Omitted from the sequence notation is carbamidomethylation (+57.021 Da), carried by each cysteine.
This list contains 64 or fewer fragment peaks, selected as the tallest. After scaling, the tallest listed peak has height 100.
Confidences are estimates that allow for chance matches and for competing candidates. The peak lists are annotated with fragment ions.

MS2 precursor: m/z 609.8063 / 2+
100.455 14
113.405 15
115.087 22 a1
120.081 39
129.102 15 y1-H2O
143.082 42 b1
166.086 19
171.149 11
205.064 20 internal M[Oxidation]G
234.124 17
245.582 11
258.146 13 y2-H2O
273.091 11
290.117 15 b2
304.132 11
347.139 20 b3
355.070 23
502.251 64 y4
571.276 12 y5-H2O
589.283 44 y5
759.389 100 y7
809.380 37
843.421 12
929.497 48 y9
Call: [Carbamyl]-VM[Oxidation]GLGLSPEEK (85%)
Chemical formula: C51H87N13O19S; Monoisotopic mass: 1217.5962 Da; Mass error: +1.5 ppm; Share of listed intensity explained: 65%; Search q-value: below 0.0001; Taxon: Mus musculus; Precursor neutral mass: 1217.598 Da; Order not shown by the fragments: G5-L6, P8-K11

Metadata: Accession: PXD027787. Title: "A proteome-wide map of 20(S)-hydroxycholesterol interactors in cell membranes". This one is from Mus musculus. The sample: strain: NIH3T3; material: cell lysate; extract: biotinylated 20(S)-hydroxycholesterol probe pulldown. Protease: trypsin. The spectra were recorded with HCD fragmentation.